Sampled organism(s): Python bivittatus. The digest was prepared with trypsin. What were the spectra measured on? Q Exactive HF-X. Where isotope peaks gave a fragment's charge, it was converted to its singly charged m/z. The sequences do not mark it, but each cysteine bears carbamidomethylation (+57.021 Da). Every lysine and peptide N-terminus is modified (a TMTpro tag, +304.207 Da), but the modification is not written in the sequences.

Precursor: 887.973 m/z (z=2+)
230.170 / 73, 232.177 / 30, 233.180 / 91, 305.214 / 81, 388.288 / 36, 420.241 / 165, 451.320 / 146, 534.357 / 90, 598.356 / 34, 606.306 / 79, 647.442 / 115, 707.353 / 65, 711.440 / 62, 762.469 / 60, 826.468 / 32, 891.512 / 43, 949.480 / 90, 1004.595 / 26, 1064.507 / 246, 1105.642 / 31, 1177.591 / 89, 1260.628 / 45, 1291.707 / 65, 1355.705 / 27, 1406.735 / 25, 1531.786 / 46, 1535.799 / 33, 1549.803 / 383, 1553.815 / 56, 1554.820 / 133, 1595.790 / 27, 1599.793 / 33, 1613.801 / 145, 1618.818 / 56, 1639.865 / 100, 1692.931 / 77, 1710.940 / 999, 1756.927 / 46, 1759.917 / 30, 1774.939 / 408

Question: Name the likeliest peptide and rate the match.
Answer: DGETLEDLM[Oxidation]K
Estimated confidence: 99%

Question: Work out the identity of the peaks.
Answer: {"305.214": "intact tag", "420.241": "b1", "451.320": "y1", "534.357": "y2-CH4SO", "598.356": "y2", "606.306": "b3", "647.442": "y3-CH4SO", "707.353": "b4", "711.440": "y3", "762.469": "y4-CH4SO", "826.468": "y4", "891.512": "y5-CH4SO", "949.480": "b6", "1004.595": "y6-CH4SO", "1064.507": "b7", "1105.642": "y7-CH4SO", "1177.591": "b8", "1260.628": "b9-CH4SO", "1291.707": "y9-CH4SO", "1355.705": "y9", "1774.939": "precursor"}

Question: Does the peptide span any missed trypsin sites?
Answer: Zero missed sites.

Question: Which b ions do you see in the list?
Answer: b1, b3, b4, b6, b7 and b8.